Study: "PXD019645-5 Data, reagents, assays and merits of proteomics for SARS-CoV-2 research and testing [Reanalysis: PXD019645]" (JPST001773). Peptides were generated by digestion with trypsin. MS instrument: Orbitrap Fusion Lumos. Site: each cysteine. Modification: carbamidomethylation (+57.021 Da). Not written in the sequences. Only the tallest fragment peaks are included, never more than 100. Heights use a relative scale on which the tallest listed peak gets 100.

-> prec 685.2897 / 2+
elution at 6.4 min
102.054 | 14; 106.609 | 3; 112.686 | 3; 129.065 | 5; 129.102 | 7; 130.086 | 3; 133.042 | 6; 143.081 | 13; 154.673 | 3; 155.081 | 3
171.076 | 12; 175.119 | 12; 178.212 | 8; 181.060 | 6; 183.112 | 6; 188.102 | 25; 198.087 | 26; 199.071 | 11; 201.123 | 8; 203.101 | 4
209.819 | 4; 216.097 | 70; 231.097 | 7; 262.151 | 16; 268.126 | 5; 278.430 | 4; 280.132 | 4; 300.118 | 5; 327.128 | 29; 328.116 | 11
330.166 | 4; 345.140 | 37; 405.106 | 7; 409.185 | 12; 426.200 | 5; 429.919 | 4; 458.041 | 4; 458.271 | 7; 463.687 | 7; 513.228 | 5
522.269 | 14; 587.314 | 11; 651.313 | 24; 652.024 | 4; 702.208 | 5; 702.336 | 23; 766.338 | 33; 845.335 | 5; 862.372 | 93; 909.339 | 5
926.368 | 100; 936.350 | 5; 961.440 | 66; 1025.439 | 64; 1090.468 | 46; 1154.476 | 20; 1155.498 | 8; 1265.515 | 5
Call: NTEVCDELM[Oxidation]SR
P(correct): 0.99
Molecular formula: C52H88N16O23S2
Precursor mass error: -0.1 ppm
Backbone bonds with an ion: 9 of 10
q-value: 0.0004
Neutral mass: 1368.565 Da
Order taken from the database: N1-T2
Peak labels: y1 175.119, y2 262.151, y3 409.185, y4 522.269, y5 651.313, y6 766.338, y7 926.368, y7(2+) 463.687, y8 1025.439, y8(2+) 513.228, y9 1154.476, b2 216.097, b3 345.140, y4-CH4SO 458.271, y5-CH4SO 587.314, y6-CH4SO 702.336, y7-CH4SO 862.372, y7-NH3 909.339, y8-CH4SO 961.440, b2-H2O 198.087, b2-NH3 199.071, b3-H2O 327.128, b3-NH3 328.116, b4-H2O 426.200, a2 188.102, int(TE-CO) 203.101, int(TE) 231.097, int(TEV) 330.166, int(CDE) 405.106, imm E 102.054, imm C(cam) 133.042